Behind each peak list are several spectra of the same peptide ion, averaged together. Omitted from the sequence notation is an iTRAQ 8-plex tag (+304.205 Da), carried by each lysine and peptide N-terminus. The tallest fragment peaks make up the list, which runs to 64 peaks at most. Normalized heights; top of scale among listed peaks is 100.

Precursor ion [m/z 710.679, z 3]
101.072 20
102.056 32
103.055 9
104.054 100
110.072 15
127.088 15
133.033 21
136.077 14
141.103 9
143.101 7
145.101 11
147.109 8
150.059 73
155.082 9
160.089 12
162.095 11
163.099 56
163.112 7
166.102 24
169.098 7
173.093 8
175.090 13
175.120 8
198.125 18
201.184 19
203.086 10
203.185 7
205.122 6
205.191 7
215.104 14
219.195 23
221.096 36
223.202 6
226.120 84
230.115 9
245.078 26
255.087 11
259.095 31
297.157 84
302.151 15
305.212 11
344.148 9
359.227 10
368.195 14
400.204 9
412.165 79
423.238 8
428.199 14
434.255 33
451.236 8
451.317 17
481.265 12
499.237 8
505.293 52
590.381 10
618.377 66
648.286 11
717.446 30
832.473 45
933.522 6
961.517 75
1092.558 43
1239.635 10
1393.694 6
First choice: EAIVDEMFATAPQAMAM - 99%
Calculated mass: 2129.0150 Da; Bonds covered: 11 of 16; From protein: Lipid A biosynthesis myristoyltransferase (lpxM, P24205); Position in protein: 83-99; Species: Escherichia coli
Marked peaks: 150.059 [y1], 221.096 [y2], 648.286 [y6], 434.255 [b1], 505.293 [b2], 618.377 [b3], 717.446 [b4], 832.473 [b5], 961.517 [b6], 1092.558 [b7], 1239.635 [b8], 203.086 [y2-H2O], 1393.694 [b10-H2O], 590.381 [a3], 933.522 [a6], 297.157 [internal-APQ], 344.148 [internal-VDE], 368.195 [internal-APQA], 428.199 [internal-PQAM], 499.237 [internal-PQAMA], 101.072 [immonium Q], 102.056 [immonium E], 104.054 [immonium M], 305.212 [tag ion]

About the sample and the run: Sampled organism(s): Escherichia coli. Peptides were fragmented with HCD.